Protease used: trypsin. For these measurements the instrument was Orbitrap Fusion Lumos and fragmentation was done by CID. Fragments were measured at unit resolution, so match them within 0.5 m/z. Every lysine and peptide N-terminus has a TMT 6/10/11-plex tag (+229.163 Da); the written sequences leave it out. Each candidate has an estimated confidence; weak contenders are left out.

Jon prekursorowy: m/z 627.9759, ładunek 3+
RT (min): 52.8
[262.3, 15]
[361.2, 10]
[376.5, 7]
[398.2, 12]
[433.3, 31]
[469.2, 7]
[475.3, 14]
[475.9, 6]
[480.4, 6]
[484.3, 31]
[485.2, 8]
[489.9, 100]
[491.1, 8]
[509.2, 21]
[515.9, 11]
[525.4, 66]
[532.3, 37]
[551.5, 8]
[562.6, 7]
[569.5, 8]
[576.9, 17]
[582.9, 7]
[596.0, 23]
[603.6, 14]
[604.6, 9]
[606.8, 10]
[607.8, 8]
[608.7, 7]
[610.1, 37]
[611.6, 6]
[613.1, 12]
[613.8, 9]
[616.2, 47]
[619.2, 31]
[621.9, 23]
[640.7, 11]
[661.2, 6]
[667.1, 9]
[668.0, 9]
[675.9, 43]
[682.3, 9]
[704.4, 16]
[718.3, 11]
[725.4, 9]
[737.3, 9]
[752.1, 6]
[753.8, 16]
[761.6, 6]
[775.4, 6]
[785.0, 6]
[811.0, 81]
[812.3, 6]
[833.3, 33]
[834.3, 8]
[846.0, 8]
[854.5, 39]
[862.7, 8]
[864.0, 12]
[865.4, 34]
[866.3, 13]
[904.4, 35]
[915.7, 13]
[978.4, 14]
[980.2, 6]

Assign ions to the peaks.
- 262.3: y2
- 361.2: y3
- 475.3: y4
- 532.3: y5
- 718.3: y7
- 833.3: y8
- 904.4: y9
- 509.2: y10++
- 737.3: b5
- 865.4: b7
- 978.4: b8
- 489.9: b8++
- 525.4: b9++
- 582.9: b10++
- 640.7: b11++
- 675.9: b12++
- 704.4: b13++
- 761.6: b14++
- 811.0: b15++
- 854.5: b16++
- 834.3: y8 isotope
- 866.3: b7 isotope

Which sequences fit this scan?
{"AYSGEGAIADDAGNVSR": "confident"}